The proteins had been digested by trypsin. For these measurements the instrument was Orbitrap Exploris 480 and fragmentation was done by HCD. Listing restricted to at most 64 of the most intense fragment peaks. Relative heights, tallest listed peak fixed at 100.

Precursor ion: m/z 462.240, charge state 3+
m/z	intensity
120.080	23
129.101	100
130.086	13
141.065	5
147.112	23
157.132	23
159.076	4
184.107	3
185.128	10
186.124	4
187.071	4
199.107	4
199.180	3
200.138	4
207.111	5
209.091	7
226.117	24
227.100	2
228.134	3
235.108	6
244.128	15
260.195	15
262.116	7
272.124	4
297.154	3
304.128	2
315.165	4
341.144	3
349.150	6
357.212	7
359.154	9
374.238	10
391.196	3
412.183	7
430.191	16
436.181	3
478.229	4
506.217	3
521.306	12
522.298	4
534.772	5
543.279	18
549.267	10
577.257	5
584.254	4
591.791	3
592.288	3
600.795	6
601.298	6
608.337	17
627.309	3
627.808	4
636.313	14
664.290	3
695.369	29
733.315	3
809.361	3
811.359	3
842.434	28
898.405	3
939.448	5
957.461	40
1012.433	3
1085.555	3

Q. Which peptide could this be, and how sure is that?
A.
  IADKDFSSFNLK - near certain, 99%

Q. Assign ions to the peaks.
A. y1+ +K 147.112, y2+ +L 260.195, y3+ +N 374.238, y4+ +F 521.306, y5+ +S 608.337, y6+ +S 695.369, y7+ +F 842.434, y8+ +D 957.461, y9+ +K 1085.555, y10++ +D 600.795, y11++ +A 636.313, b2+ +IA 185.128, b5+ +DKD 543.279, y1-H2O+ 129.101, y1-NH3+ 130.086, y3-NH3+ 357.212, y8-H2O+ 939.448, y9-NH3++ 534.772, y10-H2O++ 591.791, y10-NH3++ 592.288, y11-H2O++ 627.309, a2+ 157.132, int AD-CO 159.076, int AD 187.071, int NL-CO 200.138, int FS-CO 207.111, int NL 228.134, int FS 235.108, int DK 244.128, int FN 262.116, int ADK 315.165, int SFN 349.150, int DKD 359.154, int KDF 391.196, int ADKD 430.191, int SSFN 436.181, int KDFS 478.229, imm(F) 120.080, y10++ isotope 601.298, y11-H2O++ isotope 627.808

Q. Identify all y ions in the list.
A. y1, y2, y3, y4, y5, y6, y7, y8, y9, y10 and y11.

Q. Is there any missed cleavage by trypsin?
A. 1, after K4.